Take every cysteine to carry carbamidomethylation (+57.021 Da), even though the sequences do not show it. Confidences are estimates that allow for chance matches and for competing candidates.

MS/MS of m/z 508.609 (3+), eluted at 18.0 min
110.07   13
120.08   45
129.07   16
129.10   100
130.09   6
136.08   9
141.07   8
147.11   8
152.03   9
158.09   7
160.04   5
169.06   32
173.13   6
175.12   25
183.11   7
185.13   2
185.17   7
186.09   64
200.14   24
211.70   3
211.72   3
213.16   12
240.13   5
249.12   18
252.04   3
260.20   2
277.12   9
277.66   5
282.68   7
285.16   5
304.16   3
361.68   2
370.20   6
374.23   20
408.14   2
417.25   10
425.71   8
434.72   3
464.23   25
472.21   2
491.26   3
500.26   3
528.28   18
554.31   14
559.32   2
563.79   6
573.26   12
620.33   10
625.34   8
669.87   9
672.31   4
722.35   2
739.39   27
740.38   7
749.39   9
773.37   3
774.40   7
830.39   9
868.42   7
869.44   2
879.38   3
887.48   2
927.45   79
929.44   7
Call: GQVLAKPGTVTCHR - 0.99
Modified residues: only the fixed ones
Monoisotopic mass: 1522.8038 Da
Matched intensity: 46%
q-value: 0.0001
Residues the ladder does not order: G1-Q2, T9-V10, C12-H13
Fragment matches: [(927.45, "y8"), (186.09, "b2"), (169.06, "b2-NH3"), (464.23, "y8(2+)"), (175.12, "y1"), (200.14, "internal AK"), (528.28, "y9(2+)"), (110.07, "imm. H"), (573.26, "y4"), (213.16, "internal VL"), (620.33, "y11(2+)"), (669.87, "y12(2+)"), (830.39, "y7"), (185.17, "internal VL-CO"), (158.09, "a2"), (563.79, "y10(2+)"), (285.16, "b3"), (773.37, "y6"), (472.21, "y3"), (185.13, "internal LA")]

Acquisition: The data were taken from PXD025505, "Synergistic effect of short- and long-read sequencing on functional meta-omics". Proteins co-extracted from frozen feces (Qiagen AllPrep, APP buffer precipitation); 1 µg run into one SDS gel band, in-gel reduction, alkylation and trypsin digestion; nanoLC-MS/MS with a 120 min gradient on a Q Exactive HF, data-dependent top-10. Conditions of this sample: organism: human gut metagenome; material: feces; clinical group: healthy; extract: protein fraction from sequential DNA/RNA/protein extraction, in-gel tryptic digest. For digestion, trypsin was used. The measurements were made on Q Exactive HF.